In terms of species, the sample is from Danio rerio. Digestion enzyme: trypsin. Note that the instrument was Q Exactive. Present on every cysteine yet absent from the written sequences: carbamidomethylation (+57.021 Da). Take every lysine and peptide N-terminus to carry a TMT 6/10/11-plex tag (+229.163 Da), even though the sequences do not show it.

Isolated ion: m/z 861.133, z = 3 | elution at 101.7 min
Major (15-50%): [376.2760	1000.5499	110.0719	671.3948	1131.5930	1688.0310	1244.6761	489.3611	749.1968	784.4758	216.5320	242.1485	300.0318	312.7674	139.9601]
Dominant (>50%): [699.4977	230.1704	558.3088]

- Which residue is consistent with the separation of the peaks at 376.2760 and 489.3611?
  The match is leucine or isoleucine (L/I): gap 113.0851, residue mass 113.0841.

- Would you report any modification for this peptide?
  No modifications to list.

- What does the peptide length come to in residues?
  Residues: 18.

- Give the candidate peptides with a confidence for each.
  1) NVDLLSEMLQEHDEPILK	high, 99%

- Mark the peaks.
    110.0719 H immonium
  230.1704 tag ion
  242.1485 int LQ
  376.2760 y_1
  489.3611 y_2
  558.3088 b_3
  671.3948 b_4
  699.4977 y_4
  784.4758 b_5
  1000.5499 b_7
  1131.5930 b_8
  1244.6761 b_9

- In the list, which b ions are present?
  b3, b4, b5, b7, b8 and b9.

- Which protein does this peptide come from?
  Nucleosome assembly protein 1-like 1 isoform X1 (nap1l1, A0A8M2BJ06), residues 176 to 193.

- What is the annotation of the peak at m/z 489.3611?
  The m/z 489.3611 peak is y_2, meaning the last 2 residues (LK), charge 1+.